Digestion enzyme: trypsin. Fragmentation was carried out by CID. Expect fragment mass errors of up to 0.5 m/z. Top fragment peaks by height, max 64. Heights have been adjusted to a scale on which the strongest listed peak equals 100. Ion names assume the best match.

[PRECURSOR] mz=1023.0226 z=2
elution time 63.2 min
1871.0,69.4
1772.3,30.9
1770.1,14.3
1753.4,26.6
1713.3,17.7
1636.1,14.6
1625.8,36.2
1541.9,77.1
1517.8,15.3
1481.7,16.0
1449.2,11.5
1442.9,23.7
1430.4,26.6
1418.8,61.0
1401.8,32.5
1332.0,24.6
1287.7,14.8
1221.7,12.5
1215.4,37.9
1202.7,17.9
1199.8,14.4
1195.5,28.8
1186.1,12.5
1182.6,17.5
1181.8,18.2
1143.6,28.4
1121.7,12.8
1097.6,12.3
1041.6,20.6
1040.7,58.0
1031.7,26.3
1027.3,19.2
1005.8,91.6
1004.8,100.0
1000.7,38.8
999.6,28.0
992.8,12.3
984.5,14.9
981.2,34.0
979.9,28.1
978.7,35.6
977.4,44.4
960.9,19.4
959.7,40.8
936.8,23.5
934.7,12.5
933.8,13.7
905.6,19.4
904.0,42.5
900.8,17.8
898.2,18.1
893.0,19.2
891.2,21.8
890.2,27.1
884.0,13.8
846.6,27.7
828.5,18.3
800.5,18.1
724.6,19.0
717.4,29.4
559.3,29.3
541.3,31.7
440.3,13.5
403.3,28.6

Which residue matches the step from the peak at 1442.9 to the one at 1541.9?
Here the gap is 99.0, a match for valine (V) with its residue mass of 99.1.

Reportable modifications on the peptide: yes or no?
None to report.

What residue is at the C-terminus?
That is arginine (R).

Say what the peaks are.
403.3 y3+ +EVR | 717.4 y6+ +NVT | 846.6 y7+ +E | 959.7 y8+ +I | 1202.7 y10+ +QD | 1332.0 y11+ +E | 1418.8 y12+ +S | 1517.8 y13+ +V | 1199.8 b11+ | 1442.9 b13+ +EN | 1541.9 b14+ +V | 1871.0 b17+ +TEV | 828.5 y7-H2O+ | 1181.8 b11-H2O+

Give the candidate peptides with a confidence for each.
LVVSEVSEQDIENVTEVR [secure, 99%]